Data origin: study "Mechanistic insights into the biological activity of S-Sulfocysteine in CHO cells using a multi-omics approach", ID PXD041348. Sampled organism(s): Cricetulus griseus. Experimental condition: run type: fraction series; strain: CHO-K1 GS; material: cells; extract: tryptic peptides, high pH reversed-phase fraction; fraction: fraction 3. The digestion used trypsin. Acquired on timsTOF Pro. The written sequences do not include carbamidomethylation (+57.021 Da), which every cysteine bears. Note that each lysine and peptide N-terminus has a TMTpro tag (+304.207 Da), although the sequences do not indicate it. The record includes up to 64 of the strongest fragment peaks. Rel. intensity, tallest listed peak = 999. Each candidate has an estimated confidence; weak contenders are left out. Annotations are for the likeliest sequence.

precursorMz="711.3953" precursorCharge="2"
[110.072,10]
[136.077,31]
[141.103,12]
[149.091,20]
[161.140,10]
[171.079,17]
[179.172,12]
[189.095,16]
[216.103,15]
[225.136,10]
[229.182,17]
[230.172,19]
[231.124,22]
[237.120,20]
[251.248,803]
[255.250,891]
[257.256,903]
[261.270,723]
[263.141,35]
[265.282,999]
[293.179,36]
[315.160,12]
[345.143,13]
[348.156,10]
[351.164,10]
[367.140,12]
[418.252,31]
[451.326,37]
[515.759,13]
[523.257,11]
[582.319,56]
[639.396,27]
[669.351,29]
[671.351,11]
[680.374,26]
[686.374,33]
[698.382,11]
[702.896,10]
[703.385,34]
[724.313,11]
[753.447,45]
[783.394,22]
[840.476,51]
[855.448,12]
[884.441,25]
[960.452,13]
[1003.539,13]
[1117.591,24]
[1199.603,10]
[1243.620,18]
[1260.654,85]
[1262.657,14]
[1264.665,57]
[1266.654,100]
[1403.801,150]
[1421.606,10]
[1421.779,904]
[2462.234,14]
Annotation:
1421.779 → prec
582.319 → b2
840.476 → y5
753.447 → y4
451.326 → y1
136.077 → imm. Y
669.351 → b3
639.396 → y3
884.441 → b5
783.394 → b4
1003.539 → y6
702.896 → prec-NH3++
Rank 1: NYSNTSK [fairly high, 90%]
Formula: C49[13C]14H102N12[15N]4O20; Monoisotopic mass: 1420.7807 Da; Precursor mass error: -3.3 ppm; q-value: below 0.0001; Precursor neutral mass: 1420.776 Da